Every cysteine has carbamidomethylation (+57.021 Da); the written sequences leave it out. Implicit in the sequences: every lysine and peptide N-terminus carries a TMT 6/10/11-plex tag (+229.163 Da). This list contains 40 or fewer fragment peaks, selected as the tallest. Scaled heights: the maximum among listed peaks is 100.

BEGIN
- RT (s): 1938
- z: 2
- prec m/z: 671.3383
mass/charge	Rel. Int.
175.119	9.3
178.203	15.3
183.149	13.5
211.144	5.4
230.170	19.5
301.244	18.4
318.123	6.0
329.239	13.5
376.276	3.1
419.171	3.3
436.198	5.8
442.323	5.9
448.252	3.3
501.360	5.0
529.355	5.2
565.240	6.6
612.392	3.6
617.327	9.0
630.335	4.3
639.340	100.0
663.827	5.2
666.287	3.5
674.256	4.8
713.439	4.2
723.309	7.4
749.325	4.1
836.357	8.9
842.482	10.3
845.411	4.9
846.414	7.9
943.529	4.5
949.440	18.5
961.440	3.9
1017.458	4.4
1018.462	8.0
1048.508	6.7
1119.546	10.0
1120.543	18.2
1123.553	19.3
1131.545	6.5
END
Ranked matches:
1. VLSM[Oxidation]TETCR (confidence 0.99)
PTMs: oxidation on M4; Elemental formula: C51[13C]4H97N14[15N]O19S2; Bond coverage: 7 of 8; Measured neutral mass: 1340.662 Da; Residues whose order the peaks leave open: T7-C8
Peak assignments:
y1 175.119
y3 436.198
y4 565.240
y5 666.287
b1 329.239
b2 442.323
b3 529.355
y2-NH3 318.123
y3-NH3 419.171
y6-CH4SO 749.325
y7-CH4SO 836.357
y8-CH4SO 949.440
b4-CH4SO 612.392
b5-CH4SO 713.439
b6-CH4SO 842.482
b7-CH4SO 943.529
a1 301.244
a3 501.360
precursor-CH4SO²⁺ 639.340
tag ion 230.170

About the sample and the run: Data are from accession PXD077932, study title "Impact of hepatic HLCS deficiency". Taxon: Mus musculus. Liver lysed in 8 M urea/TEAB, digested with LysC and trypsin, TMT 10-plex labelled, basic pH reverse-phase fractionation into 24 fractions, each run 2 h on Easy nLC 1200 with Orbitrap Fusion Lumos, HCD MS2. Experimental condition: run type: fraction series; material: liver; genotype: Hlcs floxed; time: 24 h fasted; tmt mix: eGFP-injected control and iCre-injected Hlcs liver knockout; fraction: 16. The protein sample was treated with trypsin for digestion. The measurements used Orbitrap Fusion Lumos as the mass spectrometer and HCD for fragmentation.